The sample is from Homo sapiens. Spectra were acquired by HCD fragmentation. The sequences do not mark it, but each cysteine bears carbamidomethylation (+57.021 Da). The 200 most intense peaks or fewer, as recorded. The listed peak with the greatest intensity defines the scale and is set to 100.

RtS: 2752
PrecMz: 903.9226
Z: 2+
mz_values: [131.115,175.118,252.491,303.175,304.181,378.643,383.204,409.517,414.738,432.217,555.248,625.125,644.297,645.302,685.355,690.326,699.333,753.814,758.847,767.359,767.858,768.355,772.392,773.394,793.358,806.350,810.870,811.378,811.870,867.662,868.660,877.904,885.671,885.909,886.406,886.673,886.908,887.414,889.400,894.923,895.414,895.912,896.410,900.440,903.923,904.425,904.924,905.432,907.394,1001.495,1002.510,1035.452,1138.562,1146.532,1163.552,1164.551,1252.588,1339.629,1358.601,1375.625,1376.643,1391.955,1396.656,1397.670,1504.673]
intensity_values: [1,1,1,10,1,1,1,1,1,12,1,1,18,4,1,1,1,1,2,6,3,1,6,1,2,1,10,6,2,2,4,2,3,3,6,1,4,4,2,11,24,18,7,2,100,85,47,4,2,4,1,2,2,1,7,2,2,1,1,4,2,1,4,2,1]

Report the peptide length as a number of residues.
16 amino acid residues.

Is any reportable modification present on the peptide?
Nope.

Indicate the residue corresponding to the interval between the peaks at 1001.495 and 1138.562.
Delta = 137.067; match: histidine (H) (residue mass 137.059).

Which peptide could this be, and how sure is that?
SVSHGSNHTQKPDEQR
Conf.: 99%

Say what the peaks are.
ion	m/z
y1 +R	175.118
y2 +Q	303.175
y3 +E	432.217
y5 +PD	644.297
y6 +K	772.392
y7 +Q	900.440
y8 +T	1001.495
y9 +H	1138.562
y10 +N	1252.588
y11 +S	1339.629
y12 +G	1396.656
y13 2+ +H	767.359
y14 2+ +S	810.870
b6	555.248
b8 +NH	806.350
b9 +T	907.394
b10 +Q	1035.452
b11 +K	1163.552
b13 +PD	1375.625
b14 +E	1504.673
y12-NH3 2+	690.326
y13-NH3 2+	758.847
b9-H2O	889.400
b11-NH3	1146.532
b13-NH3	1358.601
precursor-H2O 2+	894.923
precursor-NH3 2+	895.414
precursor 2+	903.923
y2 13C	304.181
y5 13C	645.302
y13 2+ 13C	767.858
y13 2+ 13C2	768.355
y6 13C	773.394
y14 2+ 13C	811.378
precursor-NH3 2+ 13C	895.912
precursor-NH3 2+ 13C2	896.410
precursor 2+ 13C	904.425
precursor 2+ 13C2	904.924
precursor 2+ 13C3	905.432
b11 13C	1164.551
y12 13C	1397.670